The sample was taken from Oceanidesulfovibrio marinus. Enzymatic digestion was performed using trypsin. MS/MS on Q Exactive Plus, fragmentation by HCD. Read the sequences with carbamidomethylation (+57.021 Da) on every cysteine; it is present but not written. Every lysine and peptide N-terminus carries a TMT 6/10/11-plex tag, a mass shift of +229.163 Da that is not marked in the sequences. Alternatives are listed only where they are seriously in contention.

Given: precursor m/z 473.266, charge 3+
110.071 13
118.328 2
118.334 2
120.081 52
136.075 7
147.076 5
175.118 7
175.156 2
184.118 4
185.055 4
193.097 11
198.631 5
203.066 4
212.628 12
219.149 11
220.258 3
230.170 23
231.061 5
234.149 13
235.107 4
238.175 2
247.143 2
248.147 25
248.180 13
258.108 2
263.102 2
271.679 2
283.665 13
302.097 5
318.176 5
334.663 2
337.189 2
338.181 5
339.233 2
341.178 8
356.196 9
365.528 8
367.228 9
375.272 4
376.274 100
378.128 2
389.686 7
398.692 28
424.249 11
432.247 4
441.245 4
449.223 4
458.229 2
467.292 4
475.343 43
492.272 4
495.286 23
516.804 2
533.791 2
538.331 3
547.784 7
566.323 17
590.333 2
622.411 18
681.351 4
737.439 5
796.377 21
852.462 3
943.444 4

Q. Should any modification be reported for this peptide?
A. Yes, the peptide carries deamidation on N5.

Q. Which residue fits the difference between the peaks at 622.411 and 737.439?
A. They sit 115.028 apart, and that matches aspartate (D) (residue mass 115.027).

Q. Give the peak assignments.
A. y1 at 376.27; y2 at 475.34; y2^2 at 238.18; y3 at 622.41; y4 at 737.44; y5 at 852.46; b1 at 367.23; b1^2 at 184.12; b2 at 424.25; b2^2 at 212.63; b3 at 495.29; b3^2 at 248.15; b4 at 566.32; b4^2 at 283.67; b5 at 681.35; b5^2 at 341.18; b6 at 796.38; b6^2 at 398.69; b7 at 943.44; b6-H2O^2 at 389.69; a1 at 339.23; a3 at 467.29; a4 at 538.33; int. N(+0.98)D-CO at 203.07; int. FV-CO at 219.15; int. N(+0.98)D at 231.06; int. DF-CO at 235.11; int. FV at 247.14; int. AAN(+0.98) at 258.11; int. DF at 263.10; int. AN(+0.98)D at 302.10; int. N(+0.98)DF at 378.13; H immonium at 110.07; F immonium at 120.08; cleaved tag at 230.17

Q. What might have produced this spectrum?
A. {"HGAAN(+0.98)DFVK": "99%"}

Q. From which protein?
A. Protease (DQK91_14170, A0A6P1ZHW7), residues 86 to 94.